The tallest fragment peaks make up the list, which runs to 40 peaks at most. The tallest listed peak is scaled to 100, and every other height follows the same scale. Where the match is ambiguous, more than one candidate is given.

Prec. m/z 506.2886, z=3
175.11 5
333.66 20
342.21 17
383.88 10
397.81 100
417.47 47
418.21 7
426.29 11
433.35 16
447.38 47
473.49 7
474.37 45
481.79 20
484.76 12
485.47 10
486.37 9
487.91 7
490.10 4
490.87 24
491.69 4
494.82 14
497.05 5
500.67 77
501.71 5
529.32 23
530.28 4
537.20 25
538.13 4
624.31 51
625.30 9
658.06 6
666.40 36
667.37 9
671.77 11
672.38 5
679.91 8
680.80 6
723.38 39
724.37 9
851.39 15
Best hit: (+229.16)-VTVHQVSPQHR 99%
Modified residues: a TMT 6/10/11-plex tag on the N-terminus | Monoisotopic mass: 1515.8473 Da | Mass error: -2.2 ppm | Matched intensity: 60% | Cleavages seen: 6 of 10 | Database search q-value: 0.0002 | Protein match: Regulator of microtubule dynamics protein 2 (Rmdn2, Q498D5) | Species: Rattus norvegicus | Measured neutral mass: 1515.844 Da | Residues the ladder does not order: V1-V3, P8-H10
Fragment ions:
m/z 397.81: b5^2
m/z 624.31: y5
m/z 447.38: b6^2
m/z 723.38: y6
m/z 666.40: b4
m/z 537.20: y4
m/z 490.87: b7^2
m/z 529.32: b3
m/z 333.66: b4^2
m/z 481.79: b7-H2O^2
m/z 851.39: y7
m/z 494.82: y8^2
m/z 426.29: y7^2
m/z 671.77: b10^2
m/z 667.37: b4 13C
m/z 625.30: y5 13C
m/z 724.37: y6 13C
m/z 175.11: y1
m/z 538.13: y4 13C

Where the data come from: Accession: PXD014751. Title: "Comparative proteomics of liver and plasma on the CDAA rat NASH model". Sample from Rattus norvegicus. Proteins were cut into peptides with trypsin. Instrument used: Orbitrap Fusion Lumos. Fragmentation used: CID. MS2 resolution: low (0.5 m/z tolerance).